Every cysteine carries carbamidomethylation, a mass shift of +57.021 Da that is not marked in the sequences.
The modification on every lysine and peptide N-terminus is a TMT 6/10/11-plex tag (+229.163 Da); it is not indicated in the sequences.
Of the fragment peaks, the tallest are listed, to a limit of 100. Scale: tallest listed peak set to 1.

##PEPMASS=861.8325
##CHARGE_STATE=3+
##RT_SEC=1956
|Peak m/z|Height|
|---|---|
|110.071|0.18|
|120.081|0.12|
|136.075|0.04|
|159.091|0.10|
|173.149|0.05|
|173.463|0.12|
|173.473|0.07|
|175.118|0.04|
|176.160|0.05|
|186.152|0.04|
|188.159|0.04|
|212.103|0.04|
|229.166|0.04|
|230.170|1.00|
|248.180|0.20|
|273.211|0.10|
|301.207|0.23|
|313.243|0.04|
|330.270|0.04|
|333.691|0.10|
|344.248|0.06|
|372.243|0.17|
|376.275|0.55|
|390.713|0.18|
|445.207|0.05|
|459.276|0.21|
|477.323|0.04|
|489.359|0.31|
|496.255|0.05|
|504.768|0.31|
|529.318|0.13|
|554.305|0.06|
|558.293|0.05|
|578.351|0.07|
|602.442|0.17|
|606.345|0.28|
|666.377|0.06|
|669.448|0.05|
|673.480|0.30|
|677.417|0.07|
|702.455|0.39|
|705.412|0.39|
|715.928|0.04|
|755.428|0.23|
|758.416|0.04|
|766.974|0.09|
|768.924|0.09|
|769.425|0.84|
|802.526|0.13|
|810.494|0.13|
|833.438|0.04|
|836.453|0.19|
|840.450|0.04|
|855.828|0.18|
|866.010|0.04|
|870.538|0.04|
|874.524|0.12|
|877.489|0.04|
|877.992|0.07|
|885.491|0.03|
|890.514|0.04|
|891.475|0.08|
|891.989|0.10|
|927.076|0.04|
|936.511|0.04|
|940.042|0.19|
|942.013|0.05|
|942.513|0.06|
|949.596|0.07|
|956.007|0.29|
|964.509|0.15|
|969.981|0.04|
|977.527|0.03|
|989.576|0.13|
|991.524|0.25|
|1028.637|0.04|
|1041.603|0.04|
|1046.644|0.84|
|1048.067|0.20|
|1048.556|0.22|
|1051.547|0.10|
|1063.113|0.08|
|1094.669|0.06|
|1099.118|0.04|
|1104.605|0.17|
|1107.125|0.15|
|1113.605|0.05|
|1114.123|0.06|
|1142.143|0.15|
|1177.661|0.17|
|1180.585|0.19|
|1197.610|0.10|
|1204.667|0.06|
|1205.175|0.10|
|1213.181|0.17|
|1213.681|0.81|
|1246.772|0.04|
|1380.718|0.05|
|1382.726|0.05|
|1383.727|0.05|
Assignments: [(120.081, "immonium F"), (230.170, "intact tag"), (273.211, "a1"), (301.207, "b1"), (344.248, "a2"), (372.243, "b2"), (376.275, "y1"), (445.207, "PFEA internal"), (459.276, "b3"), (489.359, "y2"), (558.293, "PFEAL internal"), (578.351, "a4"), (602.442, "y3"), (606.345, "b4"), (673.480, "y4"), (677.417, "a5"), (702.455, "y8++"), (705.412, "b5"), (766.974, "y9++"), (769.425, "b10++"), (802.526, "y5"), (810.494, "y10++"), (836.453, "b6"), (855.828, "parent-H2O+++"), (866.010, "y11-NH3++"), (874.524, "y11++"), (936.511, "a7"), (940.042, "y12++"), (949.596, "y6"), (956.007, "b13++"), (964.509, "b7"), (989.576, "y13++"), (991.524, "b14++"), (1028.637, "y7-H2O"), (1046.644, "y7"), (1048.067, "b15++"), (1051.547, "b8"), (1063.113, "y14++"), (1104.605, "b16++"), (1142.143, "y16++"), (1180.585, "b9")]
Proposed peptide: AASFVMQSEKPFEALLK (0.99)
Elemental formula: C111[13C]12H198N23[15N]3O31S
Precursor mass error: +0.2 ppm
Species: Chaetomium thermophilum
Observed mass: 2582.476 Da
Residues the ladder does not order: none

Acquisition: Species of origin: Thermochaetoides thermophila. Sample details: strain: CGMCC 3.17990; material: mycelium; medium: CCM medium; time: 3 days growth; temperature: 30, 50 and 55 °C mixed in one TMT set; fraction: 18. The peptides come from proteins digested with trypsin. Instrument: Q Exactive Plus (fragmentation by HCD).